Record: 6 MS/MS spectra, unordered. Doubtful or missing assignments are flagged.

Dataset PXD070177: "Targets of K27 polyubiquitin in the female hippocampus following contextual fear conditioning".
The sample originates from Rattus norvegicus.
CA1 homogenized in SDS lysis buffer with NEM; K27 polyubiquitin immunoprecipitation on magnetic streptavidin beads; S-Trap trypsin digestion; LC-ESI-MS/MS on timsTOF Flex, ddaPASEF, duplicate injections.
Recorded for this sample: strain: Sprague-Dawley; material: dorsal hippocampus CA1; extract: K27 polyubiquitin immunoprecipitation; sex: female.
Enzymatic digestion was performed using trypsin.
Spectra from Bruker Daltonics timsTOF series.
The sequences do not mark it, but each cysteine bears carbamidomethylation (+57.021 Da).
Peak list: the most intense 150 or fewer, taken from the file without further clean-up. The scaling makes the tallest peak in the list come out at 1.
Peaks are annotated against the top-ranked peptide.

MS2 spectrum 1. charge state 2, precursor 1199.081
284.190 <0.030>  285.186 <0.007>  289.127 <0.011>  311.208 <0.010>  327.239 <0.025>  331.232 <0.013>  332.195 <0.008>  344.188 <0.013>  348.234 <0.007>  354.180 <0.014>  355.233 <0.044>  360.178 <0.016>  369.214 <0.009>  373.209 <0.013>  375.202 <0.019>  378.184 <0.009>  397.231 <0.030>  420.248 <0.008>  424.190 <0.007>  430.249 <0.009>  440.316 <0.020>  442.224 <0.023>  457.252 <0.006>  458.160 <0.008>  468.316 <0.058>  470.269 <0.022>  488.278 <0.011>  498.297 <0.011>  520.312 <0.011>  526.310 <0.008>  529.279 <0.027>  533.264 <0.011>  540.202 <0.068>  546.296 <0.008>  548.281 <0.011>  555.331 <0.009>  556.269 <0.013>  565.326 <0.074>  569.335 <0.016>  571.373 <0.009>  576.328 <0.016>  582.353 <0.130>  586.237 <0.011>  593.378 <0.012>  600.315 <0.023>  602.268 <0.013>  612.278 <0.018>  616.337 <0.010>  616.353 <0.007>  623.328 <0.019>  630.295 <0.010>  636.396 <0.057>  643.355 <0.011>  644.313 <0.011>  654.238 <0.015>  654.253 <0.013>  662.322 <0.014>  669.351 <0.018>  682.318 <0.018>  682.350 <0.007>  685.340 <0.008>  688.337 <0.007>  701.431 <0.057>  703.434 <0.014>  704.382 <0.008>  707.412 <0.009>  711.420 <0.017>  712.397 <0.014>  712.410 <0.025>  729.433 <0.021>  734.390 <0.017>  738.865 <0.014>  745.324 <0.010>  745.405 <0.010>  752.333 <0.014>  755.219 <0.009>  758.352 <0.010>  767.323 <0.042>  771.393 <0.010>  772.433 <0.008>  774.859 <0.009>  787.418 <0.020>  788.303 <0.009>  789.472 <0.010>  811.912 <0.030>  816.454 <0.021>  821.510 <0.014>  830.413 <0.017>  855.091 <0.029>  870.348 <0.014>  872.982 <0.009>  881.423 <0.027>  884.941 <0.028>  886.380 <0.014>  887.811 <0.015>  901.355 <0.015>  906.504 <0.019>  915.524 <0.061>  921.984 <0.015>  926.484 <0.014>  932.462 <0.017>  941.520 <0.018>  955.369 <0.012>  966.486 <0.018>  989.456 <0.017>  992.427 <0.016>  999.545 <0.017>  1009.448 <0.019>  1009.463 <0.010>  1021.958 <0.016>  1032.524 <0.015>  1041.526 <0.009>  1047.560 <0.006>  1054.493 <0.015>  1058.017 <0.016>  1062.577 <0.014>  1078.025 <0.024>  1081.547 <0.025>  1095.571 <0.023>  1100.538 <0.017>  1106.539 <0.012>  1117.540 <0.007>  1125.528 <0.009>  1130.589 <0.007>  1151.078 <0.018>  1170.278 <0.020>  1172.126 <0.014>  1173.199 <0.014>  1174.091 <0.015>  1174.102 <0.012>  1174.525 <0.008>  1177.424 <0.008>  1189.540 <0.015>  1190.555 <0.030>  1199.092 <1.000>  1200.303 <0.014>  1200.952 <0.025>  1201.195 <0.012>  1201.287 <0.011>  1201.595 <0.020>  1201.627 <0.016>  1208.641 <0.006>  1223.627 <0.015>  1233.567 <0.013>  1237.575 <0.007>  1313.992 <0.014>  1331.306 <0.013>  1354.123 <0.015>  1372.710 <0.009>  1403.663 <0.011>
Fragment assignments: no assignments
Leading candidate: no reliable match
Observed mass: 2396.147 Da

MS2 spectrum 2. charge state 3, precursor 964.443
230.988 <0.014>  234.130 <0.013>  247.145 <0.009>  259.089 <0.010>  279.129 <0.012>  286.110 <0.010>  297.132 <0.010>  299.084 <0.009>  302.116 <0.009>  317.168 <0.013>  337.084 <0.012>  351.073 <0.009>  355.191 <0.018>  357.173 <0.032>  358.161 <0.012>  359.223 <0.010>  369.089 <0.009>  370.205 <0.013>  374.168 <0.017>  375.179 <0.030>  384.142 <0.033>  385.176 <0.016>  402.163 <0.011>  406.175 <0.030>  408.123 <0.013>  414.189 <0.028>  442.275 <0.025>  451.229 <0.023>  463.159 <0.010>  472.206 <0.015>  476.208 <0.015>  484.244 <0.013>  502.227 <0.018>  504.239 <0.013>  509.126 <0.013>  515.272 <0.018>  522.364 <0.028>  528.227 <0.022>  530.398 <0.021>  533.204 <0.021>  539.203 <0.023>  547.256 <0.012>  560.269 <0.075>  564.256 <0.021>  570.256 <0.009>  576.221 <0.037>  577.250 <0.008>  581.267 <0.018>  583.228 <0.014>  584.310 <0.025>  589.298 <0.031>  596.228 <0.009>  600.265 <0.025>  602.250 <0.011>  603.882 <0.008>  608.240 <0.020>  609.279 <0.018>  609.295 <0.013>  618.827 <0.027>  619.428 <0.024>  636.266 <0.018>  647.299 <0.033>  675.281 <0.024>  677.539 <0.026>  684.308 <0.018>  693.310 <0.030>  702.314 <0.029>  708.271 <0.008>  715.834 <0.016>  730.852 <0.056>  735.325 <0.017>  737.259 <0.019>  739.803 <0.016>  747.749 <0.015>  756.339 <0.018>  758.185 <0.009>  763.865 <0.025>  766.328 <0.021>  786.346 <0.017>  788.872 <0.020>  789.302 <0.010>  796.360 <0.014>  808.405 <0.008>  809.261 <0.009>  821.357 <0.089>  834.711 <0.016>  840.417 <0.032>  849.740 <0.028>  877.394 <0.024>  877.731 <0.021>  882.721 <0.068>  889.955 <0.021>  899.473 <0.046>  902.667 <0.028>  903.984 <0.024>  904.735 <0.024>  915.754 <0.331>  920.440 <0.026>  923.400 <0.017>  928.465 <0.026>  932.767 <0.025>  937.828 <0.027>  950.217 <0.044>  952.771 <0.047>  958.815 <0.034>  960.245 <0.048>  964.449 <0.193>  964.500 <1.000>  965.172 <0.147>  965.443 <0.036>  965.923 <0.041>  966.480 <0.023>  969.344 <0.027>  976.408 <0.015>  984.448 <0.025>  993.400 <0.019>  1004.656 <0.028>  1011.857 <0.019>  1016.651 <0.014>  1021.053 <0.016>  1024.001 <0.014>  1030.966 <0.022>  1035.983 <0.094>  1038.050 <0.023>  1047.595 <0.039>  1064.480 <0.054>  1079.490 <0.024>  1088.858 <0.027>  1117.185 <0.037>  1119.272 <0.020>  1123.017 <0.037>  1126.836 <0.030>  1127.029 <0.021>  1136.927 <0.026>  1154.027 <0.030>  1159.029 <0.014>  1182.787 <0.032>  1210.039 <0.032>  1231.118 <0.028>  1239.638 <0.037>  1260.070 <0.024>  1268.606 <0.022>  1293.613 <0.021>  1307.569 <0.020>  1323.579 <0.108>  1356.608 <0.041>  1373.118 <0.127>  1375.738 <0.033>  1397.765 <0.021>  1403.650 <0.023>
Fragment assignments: y_3-H2O (357.173), b_3 (358.161), internal-SGQE (402.163), internal-NQY (406.175), b_4 (472.206), y_5 (560.269), b_5-NH3 (583.228), b_5 (600.265), y_6 (647.299), y_8 (821.357), y_9 (920.440), parent+++ (964.449), b_8 (993.400), b_17++ (1035.983), b_18++ (1079.490), b_19++ (1123.017), b_23++ (1323.579), b_24++ (1373.118)
Leading candidate: DIENQYETQITQIEHEVSSSGQEVQ
ID confidence: probable
Other possibilities: -
PTMs: none; Observed mass: 2890.307 Da; Specificity: one end was not made by the enzyme; Order taken from the database: D1-E3, Y6-T8, Q9-E16, G21-E23

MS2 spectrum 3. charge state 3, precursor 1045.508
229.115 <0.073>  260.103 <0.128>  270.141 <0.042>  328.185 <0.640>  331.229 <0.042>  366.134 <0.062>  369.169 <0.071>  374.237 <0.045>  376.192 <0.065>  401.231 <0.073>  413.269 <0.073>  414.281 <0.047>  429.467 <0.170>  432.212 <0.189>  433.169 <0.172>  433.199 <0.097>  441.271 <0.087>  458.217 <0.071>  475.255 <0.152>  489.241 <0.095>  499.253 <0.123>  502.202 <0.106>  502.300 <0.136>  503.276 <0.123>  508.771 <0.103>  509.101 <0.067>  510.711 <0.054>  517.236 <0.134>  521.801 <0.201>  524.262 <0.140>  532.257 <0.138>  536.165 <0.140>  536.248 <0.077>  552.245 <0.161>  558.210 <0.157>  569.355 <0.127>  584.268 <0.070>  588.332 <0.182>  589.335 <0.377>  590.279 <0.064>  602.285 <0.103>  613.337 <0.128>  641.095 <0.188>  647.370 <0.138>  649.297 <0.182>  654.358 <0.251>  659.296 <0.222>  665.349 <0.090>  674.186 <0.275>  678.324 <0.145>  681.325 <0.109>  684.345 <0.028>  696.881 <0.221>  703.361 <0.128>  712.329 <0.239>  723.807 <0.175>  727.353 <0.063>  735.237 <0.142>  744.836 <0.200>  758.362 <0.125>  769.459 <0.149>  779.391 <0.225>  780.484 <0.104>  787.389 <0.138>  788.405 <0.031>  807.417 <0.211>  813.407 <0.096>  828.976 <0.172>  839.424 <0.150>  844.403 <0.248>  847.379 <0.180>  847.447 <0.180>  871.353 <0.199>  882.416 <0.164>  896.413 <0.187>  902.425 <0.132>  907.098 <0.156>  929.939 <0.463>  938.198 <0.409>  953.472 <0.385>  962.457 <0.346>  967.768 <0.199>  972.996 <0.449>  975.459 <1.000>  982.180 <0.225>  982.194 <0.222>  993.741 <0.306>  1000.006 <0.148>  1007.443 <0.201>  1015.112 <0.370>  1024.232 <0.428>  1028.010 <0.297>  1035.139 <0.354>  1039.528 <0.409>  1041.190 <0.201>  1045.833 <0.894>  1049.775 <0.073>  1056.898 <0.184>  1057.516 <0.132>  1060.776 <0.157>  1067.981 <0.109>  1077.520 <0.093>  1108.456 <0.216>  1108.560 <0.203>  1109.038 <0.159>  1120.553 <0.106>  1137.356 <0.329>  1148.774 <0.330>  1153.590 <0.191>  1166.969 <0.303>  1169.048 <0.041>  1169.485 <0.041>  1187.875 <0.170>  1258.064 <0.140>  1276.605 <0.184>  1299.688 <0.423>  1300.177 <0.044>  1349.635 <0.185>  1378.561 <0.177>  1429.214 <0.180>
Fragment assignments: no assignments
Leading candidate: not identified
Observed mass: 3133.502 Da

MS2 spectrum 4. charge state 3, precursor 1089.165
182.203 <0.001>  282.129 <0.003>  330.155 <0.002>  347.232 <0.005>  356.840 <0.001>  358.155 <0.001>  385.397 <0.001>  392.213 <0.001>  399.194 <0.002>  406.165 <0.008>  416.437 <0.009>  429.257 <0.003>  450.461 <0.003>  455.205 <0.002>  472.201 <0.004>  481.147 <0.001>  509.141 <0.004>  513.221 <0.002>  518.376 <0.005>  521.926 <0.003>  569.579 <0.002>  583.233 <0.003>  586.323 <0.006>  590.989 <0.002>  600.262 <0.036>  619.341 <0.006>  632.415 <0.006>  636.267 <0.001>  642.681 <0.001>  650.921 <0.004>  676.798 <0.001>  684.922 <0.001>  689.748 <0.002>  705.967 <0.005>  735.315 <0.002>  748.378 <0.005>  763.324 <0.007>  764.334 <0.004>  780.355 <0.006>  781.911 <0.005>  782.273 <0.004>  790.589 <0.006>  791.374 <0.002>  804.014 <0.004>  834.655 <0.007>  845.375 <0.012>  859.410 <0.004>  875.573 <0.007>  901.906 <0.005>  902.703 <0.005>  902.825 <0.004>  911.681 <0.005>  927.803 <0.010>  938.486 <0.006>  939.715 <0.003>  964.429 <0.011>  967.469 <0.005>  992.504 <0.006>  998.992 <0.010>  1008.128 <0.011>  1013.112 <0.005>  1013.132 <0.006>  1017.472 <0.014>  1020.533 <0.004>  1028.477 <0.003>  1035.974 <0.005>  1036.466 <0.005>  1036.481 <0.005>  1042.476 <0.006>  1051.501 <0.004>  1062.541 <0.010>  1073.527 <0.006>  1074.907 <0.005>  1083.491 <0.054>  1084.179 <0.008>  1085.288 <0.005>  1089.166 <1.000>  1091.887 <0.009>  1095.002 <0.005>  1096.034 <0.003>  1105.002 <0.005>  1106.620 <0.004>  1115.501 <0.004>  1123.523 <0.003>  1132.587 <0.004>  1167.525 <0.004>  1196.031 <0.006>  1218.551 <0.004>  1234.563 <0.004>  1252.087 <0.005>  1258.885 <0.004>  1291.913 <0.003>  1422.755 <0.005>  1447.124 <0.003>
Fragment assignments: b_3 (358.155), y_4 (392.213), b_4 (472.201), b_5-NH3 (583.233), b_5 (600.262), y_6 (619.341), y_7 (748.378), b_6 (763.324), b_6 isotope (764.334), y_16++ (845.375), y_8-H2O (859.410), y_17++ (901.906), y_27+++ (1013.132), b_17++ (1035.974), b_17++ isotope (1036.481), parent-NH3+++ (1083.491), parent+++ (1089.166), b_10 (1234.563), y_23++ (1252.087)
Leading candidate: DIENQYETQITQIEHEVSSSGQ[Deamidated]EVQSSAK
ID confidence: possible
Other possibilities: DIENQYETQITQ[Deamidated]IEHEVSSSGQEVQSSAK [unlikely]
The doubt is over which residue is modified.
Observed mass: 3264.473 Da

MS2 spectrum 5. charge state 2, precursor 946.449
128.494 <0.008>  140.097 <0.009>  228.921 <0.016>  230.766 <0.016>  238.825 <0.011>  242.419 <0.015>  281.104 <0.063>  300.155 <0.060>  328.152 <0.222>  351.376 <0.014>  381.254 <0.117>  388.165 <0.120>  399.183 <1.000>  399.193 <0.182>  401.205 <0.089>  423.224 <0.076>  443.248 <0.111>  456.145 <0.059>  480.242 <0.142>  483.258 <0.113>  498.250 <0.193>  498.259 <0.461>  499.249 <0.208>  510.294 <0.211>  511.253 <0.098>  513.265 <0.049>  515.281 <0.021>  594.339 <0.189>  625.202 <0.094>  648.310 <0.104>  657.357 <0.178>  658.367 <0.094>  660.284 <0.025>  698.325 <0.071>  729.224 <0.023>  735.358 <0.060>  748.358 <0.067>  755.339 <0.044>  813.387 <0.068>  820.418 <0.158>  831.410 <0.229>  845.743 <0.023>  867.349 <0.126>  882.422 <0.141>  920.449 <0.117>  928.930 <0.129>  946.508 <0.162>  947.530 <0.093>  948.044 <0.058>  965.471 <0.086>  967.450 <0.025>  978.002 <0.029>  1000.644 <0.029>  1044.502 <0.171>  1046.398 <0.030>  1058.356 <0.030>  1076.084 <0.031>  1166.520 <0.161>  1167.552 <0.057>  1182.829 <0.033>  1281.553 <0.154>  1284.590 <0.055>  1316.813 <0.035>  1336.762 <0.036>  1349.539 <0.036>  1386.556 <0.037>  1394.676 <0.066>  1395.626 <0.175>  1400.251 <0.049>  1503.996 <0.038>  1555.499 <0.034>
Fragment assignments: no assignments
Leading candidate: not identified
Observed mass: 1890.883 Da

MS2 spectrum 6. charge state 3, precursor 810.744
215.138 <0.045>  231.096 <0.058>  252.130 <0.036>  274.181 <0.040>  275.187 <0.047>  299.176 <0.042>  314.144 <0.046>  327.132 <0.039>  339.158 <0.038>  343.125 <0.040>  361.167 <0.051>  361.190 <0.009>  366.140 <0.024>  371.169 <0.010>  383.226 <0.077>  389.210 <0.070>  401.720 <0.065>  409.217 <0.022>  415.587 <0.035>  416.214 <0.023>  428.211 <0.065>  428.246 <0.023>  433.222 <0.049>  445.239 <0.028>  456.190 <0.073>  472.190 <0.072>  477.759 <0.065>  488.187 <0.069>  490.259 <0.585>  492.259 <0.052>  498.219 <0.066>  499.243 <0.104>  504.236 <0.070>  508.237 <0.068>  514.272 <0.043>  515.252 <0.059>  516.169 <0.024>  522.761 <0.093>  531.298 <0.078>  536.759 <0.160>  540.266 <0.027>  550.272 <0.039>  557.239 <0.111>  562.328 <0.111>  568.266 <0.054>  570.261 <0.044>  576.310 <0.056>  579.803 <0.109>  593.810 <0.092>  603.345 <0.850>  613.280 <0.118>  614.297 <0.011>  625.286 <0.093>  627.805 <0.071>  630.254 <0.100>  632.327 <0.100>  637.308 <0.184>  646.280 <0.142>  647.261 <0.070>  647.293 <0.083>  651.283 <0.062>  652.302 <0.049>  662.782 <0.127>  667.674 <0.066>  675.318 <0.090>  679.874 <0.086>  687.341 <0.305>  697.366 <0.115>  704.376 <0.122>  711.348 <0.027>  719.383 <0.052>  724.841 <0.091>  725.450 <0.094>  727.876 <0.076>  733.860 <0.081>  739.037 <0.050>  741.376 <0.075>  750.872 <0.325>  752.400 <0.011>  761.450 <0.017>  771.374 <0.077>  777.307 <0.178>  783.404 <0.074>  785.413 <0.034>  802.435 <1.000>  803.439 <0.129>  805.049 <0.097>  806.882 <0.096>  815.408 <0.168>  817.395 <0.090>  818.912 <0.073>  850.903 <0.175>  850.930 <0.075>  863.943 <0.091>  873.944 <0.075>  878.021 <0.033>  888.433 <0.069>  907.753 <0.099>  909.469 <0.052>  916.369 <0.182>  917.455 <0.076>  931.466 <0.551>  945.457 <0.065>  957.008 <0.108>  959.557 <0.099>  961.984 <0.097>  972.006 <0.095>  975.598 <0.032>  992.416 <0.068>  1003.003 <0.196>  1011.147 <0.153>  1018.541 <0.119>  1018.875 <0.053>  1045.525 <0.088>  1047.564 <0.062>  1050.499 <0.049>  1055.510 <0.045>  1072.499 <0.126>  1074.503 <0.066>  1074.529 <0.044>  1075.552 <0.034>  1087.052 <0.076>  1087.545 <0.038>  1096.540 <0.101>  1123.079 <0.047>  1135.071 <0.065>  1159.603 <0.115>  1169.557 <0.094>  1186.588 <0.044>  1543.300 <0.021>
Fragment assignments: y_2 (274.181), y_3 (389.210), y_7++ (401.720), b_4-H2O (409.217), internal-NLEA (428.211), internal-ISNL (428.246), y_4 (490.259), internal-IQEQ (499.243), y_9-NH3++ (514.272), b_5-NH3 (557.239), y_10++ (579.803), y_5 (603.345), y_12++ (679.874), b_6 (687.341), y_7-NH3 (785.413), y_7 (802.435), y_7 isotope (803.439), b_7 (815.408), y_15-NH3++ (863.943), y_8 (931.466), b_9 (1072.499), y_19++ (1123.079)
Leading candidate: GQLQM[Oxidation]IQEQISNLEAQITDVR
ID confidence: confident
Other possibilities: -
PTMs: oxidation on M5; Observed mass: 2429.210 Da; Specificity: one end was not made by the enzyme; Order taken from the database: G1-Q2, L3-I6, E8-Q9, I10-S11, N12-L13, A15-Q16, V20-R21